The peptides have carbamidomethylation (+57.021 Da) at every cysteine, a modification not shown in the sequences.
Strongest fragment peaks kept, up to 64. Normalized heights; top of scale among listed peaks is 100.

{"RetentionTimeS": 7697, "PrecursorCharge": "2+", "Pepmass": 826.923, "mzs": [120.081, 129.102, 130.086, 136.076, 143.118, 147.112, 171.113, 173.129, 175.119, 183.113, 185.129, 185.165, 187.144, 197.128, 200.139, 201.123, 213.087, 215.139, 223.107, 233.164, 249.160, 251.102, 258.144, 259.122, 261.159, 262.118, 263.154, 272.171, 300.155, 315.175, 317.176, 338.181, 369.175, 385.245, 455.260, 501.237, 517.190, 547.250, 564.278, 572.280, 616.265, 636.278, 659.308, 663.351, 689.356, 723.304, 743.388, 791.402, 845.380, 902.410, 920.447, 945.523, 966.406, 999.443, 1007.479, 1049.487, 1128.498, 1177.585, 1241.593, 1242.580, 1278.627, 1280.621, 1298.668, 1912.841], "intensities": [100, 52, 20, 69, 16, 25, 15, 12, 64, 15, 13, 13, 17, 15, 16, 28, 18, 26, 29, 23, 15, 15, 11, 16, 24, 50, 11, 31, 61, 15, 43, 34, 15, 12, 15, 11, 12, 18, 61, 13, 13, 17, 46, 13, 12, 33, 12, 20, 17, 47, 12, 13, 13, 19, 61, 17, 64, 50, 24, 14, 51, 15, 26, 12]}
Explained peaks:
120.08: imm F
136.08: imm Y
175.12: y1
564.28: y4
1007.48: y8
1278.63: y11
1177.59: y10
262.12: b2
338.18: y2
791.40: y6
547.25: y4-NH3
663.35: y5
385.25: internal LTGL
920.45: y7
258.14: internal GLS
Assignment: FNLTGLSEQVPEYR
Assignment confidence: 90%
Mods: none; Formula: C74H113N19O24; Theoretical neutral mass: 1651.8206 Da; Neutral mass: 1651.831 Da; Stretches of unproven order: F1-N2, G5-L6, P11-E12

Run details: The sample was prepared from Schistosoma mansoni. The peptides result from digestion with trypsin.